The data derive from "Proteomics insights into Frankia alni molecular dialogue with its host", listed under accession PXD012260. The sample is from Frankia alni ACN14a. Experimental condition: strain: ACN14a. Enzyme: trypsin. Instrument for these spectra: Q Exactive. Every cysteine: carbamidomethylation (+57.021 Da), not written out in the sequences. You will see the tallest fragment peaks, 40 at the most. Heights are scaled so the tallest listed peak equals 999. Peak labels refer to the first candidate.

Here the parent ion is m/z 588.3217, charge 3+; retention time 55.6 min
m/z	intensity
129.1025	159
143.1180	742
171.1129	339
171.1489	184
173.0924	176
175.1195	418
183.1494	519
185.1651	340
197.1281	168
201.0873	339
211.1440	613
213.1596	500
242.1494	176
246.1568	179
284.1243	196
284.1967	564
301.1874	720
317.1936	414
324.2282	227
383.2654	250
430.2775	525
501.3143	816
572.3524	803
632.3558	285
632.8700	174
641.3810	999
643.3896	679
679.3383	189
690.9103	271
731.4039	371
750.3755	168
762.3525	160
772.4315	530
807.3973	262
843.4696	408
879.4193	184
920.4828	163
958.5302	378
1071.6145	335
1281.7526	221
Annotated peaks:
ion	m/z
y1 +R	175.1195
y2 +A	246.1568
y3 +A	317.1936
y4 +L	430.2775
y5 +A	501.3143
y6 +A	572.3524
y7 +A	643.3896
y8 +E	772.4315
y9 +A	843.4696
b3 +AGL	242.1494
b8	679.3383
b9 +A	750.3755
b10 +G	807.3973
b11 +L	920.4828
int. PAD	284.1243
Top hit: AGLPADGPAGLAEAAALAAR
Confidence: 99%
Other possibilities: none found
Mods: none | Elemental formula: C76H127N23O25 | Monoisotopic mass: 1761.9373 Da | Mass error: +3.4 ppm | Explained intensity: 39% | Backbone bonds with an ion: 13 of 19 | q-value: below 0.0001 | From protein: methylmalonyl-CoA mutase (mutA, Q0RFZ7) | Order not fixed by the main ion series: A1-L3, P4-P8